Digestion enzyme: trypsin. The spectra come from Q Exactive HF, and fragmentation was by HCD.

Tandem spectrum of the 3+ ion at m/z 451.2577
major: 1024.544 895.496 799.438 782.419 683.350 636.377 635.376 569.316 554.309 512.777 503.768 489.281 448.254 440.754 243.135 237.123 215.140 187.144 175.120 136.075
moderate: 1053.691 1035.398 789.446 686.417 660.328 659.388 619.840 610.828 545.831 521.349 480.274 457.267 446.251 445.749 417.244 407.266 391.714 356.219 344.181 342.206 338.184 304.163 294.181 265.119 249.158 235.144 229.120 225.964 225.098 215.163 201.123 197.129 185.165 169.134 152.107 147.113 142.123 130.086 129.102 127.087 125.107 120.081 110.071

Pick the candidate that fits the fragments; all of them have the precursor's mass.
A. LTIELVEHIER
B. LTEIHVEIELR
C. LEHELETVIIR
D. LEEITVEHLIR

Answer: A (LTIELVEHIER). Matches (b and y ions) = 15 for A, 9 for B, 3 for C and 3 for D.

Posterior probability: 99%
Peak assignments: y1 175.120, y2 304.163, y3 417.244, y4 554.309, y5 683.350, y6 782.419, y6++ 391.714, y7 895.496, y7++ 448.254, y8 1024.544, y8++ 512.777, y9++ 569.316, y10++ 619.840, b2 215.140, b4 457.267, y8-H2O++ 503.768, y10-H2O++ 610.828, b2-H2O 197.129, a2 187.144, internal VE-CO 201.123, internal VE 229.120, internal IE 243.135, internal ELV 342.206, internal TIE 344.181, internal IEL 356.219, H immonium 110.071